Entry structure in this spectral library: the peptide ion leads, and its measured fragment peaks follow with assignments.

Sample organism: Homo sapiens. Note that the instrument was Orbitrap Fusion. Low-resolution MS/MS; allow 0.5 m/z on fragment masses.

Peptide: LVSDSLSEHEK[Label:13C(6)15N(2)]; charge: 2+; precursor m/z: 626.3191
    136.1; 3
    137.1; 6 (y1-H2O+)
    155.1; 5 (y1+)
    157.1; 5
    166.1; 3
    175.1; 5
    183.1; 8
    185.2; 100 (a2+)
    186.2; 13
    187.1; 3
    200.1; 21
    201.1; 9
    203.1; 5
    213.2; 28 (b2+)
    214.1; 3
    266.2; 4 (y2-H2O+)
    267.1; 7 (y2-NH3+)
    271.1; 13
    272.1; 10
    284.2; 5 (y2+)
    290.1; 4
    300.2; 4 (b3+)
    312.4; 4
    354.1; 4
    373.2; 8
    375.4; 3
    385.2; 4
    396.2; 3
    403.2; 4 (y3-H2O+)
    419.4; 4
    421.3; 23 (y3+)
    422.3; 4 (y3+ isotope)
    468.3; 3
    476.9; 4
    483.3; 4
    486.3; 7
    487.3; 3
    490.6; 5
    502.3; 3 (b5+)
    511.2; 5
    511.9; 4
    520.4; 8
    526.4; 9
    532.2; 3
    550.3; 7 (y4+)
    551.3; 5
    559.8; 3
    560.9; 3
    569.6; 4
    573.1; 4
    581.1; 4
    582.0; 8
    599.7; 3
    601.2; 4
    608.4; 6
    617.1; 6
    618.0; 7
    619.1; 3
    623.3; 10
    637.3; 24 (y5+)
    638.3; 4 (y5+ isotope)
    683.2; 3
    728.2; 7
    729.3; 3
    739.4; 3
    743.4; 4
    750.4; 9 (y6+)
    751.3; 3 (y6+ isotope)
    752.3; 7
    753.3; 5
    756.3; 8
    757.2; 5
    819.4; 3 (y7-H2O+)
    837.4; 24 (y7+)
    838.4; 13 (y7+ isotope)
    849.4; 5
    857.3; 3
    866.4; 12
    867.4; 19
    868.4; 6
    885.3; 15
    886.3; 7
    895.5; 3
    903.3; 3
    952.4; 14 (y8+)
    953.4; 8 (y8+ isotope)
    979.5; 5
    980.5; 12
    981.5; 6
    1021.4; 13 (y9-H2O+)
    1022.4; 5
    1038.5; 4
    1039.5; 91 (y9+)
    1040.4; 51 (y9+ isotope)
    1041.4; 3
    1050.5; 7
    1051.5; 24
    1052.4; 9
    1138.4; 8 (y10+)
    1139.5; 6 (y10+ isotope)
Posterior probability: 0.99

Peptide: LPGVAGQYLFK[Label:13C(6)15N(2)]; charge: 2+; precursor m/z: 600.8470
    110.2; 13
    120.1; 49 (immonium F)
    127.1; 11
    129.1; 27
    130.1; 10
    136.1; 26 (immonium Y)
    137.1; 40 (y1-H2O+)
    147.1; 9
    155.0; 90 (y1+)
    157.1; 12
    159.1; 26
    169.1; 9
    173.1; 13
    175.0; 18
    183.1; 32 (a2+)
    185.1; 26
    186.1; 10
    187.1; 39
    197.1; 20
    199.1; 16
    201.1; 25
    211.1; 16 (b2+)
    214.2; 12
    215.1; 44
    216.1; 9
    217.1; 13
    225.1; 14
    226.1; 23
    227.1; 11
    229.1; 9
    233.2; 10
    242.1; 25
    243.1; 14
    244.1; 11
    245.1; 12
    247.1; 44
    249.1; 9
    251.1; 12
    254.1; 36
    257.1; 13
    267.1; 11
    268.1; 23 (b3+)
    276.2; 12
    277.2; 9
    284.2; 10
    286.1; 9
    297.1; 12
    302.2; 35 (y2+)
    303.2; 23
    314.1; 16
    325.2; 19
    327.2; 11
    337.2; 9
    339.2; 21 (a4+)
    340.0; 10
    349.1; 12 (b4-H2O+)
    355.2; 34
    360.2; 9
    367.2; 9 (b4+)
    380.2; 9
    415.2; 16 (y3+)
    420.1; 9
    431.6; 45
    432.3; 12
    480.3; 100
    488.3; 10
    492.3; 10
    510.4; 10
    533.3; 13
    544.4; 82 (y10++)
    545.2; 9
    578.2; 18 (y4+)
    606.2; 9 (b7-NH3+)
    618.3; 28
    642.3; 11
    671.4; 20
    673.2; 12
    734.3; 16
    742.4; 32
    743.4; 12
    757.4; 18
    763.4; 41 (y6+)
    764.4; 20 (y6+ isotope)
    765.3; 27
    786.4; 16 (b8+)
    787.4; 10 (b8+ isotope)
    834.4; 74 (y7+)
    835.4; 34 (y7+ isotope)
    843.5; 12
    855.4; 13
    862.4; 82
    863.3; 14
    865.4; 9
    933.4; 20 (y8+)
    934.4; 15 (y8+ isotope)
    959.4; 39
    990.5; 76 (y9+)
    991.5; 43 (y9+ isotope)
    1087.5; 19 (y10+)
    1088.5; 9 (y10+ isotope)
Posterior probability: 0.99

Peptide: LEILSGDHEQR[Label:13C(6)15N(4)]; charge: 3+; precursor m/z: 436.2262
    120.1; 100
    121.1; 5
    122.0; 5
    129.1; 10
    130.1; 5
    136.1; 9
    137.1; 12
    143.1; 6
    147.1; 5
    155.1; 7
    157.1; 5
    158.1; 5
    159.0; 6
    165.0; 5
    167.1; 10 (y1-H2O+)
    170.1; 6
    173.1; 12
    175.1; 5
    183.1; 5
    184.1; 5
    185.1; 46 (y1+)
    195.0; 4
    197.1; 11
    199.2; 37
    201.1; 10
    203.1; 7
    215.1; 88 (a2+)
    216.1; 14
    217.0; 5
    219.1; 36
    225.1; 6 (b2-H2O+)
    227.1; 7
    234.1; 5
    240.1; 7
    242.1; 5
    243.1; 39 (b2+)
    244.1; 6
    247.1; 6
    253.1; 9
    258.1; 12
    275.1; 5
    276.2; 6
    280.2; 7
    290.1; 18 (y4++)
    295.3; 5
    296.1; 5
    298.2; 5
    304.7; 15
    313.2; 26 (y2+)
    314.2; 6
    329.2; 6
    330.2; 5
    331.2; 8
    347.8; 8 (y5++)
    351.2; 9
    369.2; 21
    376.3; 15 (y6++)
    377.1; 4
    380.2; 7
    385.3; 9
    397.2; 7
    410.5; 11
    411.2; 5
    419.8; 41 (y7++)
    420.7; 6
    424.3; 6
    425.1; 5
    442.1; 17 (y3+)
    443.2; 5 (y3+ isotope)
    448.2; 5
    467.3; 6
    476.3; 20 (y8++)
    480.2; 5
    498.2; 33 (b9++)
    510.2; 5
    526.1; 10
    561.4; 7
    579.3; 50 (y4+)
    580.2; 13 (y4+ isotope)
    589.3; 11
    590.3; 9
    608.3; 12
    609.3; 22
    625.3; 6
    626.4; 78
    646.4; 7
    694.3; 6 (y5+)
    706.4; 5
    723.3; 4
    751.3; 20 (y6+)
    752.3; 9 (y6+ isotope)
    759.3; 5
    773.4; 40
    820.3; 10 (y7-H2O+)
    838.3; 56 (y7+)
    839.3; 28 (y7+ isotope)
    840.3; 6
    933.3; 6
    951.4; 21 (y8+)
    952.4; 9 (y8+ isotope)
Posterior probability: 0.99

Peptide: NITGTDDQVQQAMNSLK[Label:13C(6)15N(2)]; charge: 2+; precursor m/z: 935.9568
    155.1; 23 (y1+)
    159.0; 8
    183.1; 13
    185.1; 7
    200.1; 100 (a2+)
    201.1; 15
    211.1; 7 (b2-NH3+)
    228.1; 39 (b2+)
    229.1; 7
    244.1; 7
    256.1; 5
    257.0; 5
    268.2; 11 (y2+)
    270.2; 5
    274.1; 8
    282.1; 5
    283.1; 5
    311.2; 8 (b3-H2O+)
    312.1; 6
    329.2; 15 (b3+)
    355.2; 15 (y3+)
    356.1; 7
    357.1; 7
    359.1; 6
    368.2; 5 (b4-H2O+)
    375.1; 8
    452.2; 6 (y4-NH3+)
    454.1; 5
    469.2; 23 (y4+ or b5-H2O+)
    470.2; 7
    472.1; 10
    490.2; 8
    571.2; 5
    582.2; 5 (y5-H2O+)
    583.2; 5
    584.3; 5 (b6-H2O+)
    589.2; 5
    598.2; 5
    600.3; 30 (y5+)
    601.3; 10 (y5+ isotope)
    602.2; 6 (b6+)
    618.3; 7
    654.4; 5 (y6-NH3+)
    671.4; 34 (y6+)
    672.3; 18 (y6+ isotope)
    673.3; 5
    682.3; 6
    685.3; 5
    699.3; 9 (b7-H2O+)
    700.3; 6
    707.7; 5
    717.2; 6 (b7+)
    781.3; 5 (y7-H2O+)
    782.3; 11 (y7-NH3+)
    783.4; 6 (y7-NH3+ isotope)
    799.4; 23 (y7+)
    800.3; 14 (y7+ isotope)
    801.3; 6
    813.5; 9 (y15-H2O++)
    827.3; 5 (b8-H2O+)
    845.4; 5 (b8+)
    880.1; 6
    882.5; 5
    892.4; 6
    893.4; 5
    909.4; 11 (y8-H2O+)
    910.4; 26 (y8-NH3+)
    911.4; 10 (y8-NH3+ isotope)
    926.4; 7 (b9-H2O+)
    927.4; 48 (y8+)
    928.4; 25 (y8+ isotope)
    929.4; 7
    943.4; 6
    944.6; 7
    1009.5; 6 (y9-NH3+)
    1026.5; 29 (y9+)
    1027.5; 18 (y9+ isotope)
    1028.4; 8
    1137.6; 8 (y10-NH3+)
    1138.5; 7 (y10-NH3+ isotope)
    1154.5; 13 (y10+)
    1155.6; 7 (y10+ isotope)
    1180.6; 5
    1181.6; 6
    1253.6; 5 (b12-H2O+)
    1269.5; 14 (y11+)
    1270.6; 10 (y11+ isotope)
    1271.5; 6 (b12+)
    1384.5; 13 (y12+ or b13-H2O+)
    1385.5; 17 (b13-NH3+)
    1386.6; 5 (b13-NH3+ isotope)
    1485.6; 10 (y13+)
    1486.5; 9 (y13+ isotope)
    1542.6; 17 (y14+)
    1543.6; 19 (y14+ isotope)
    1544.6; 9
    1626.6; 8 (y15-NH3+)
    1643.7; 14 (y15+)
    1644.6; 20
    1645.6; 11
Posterior probability: 0.99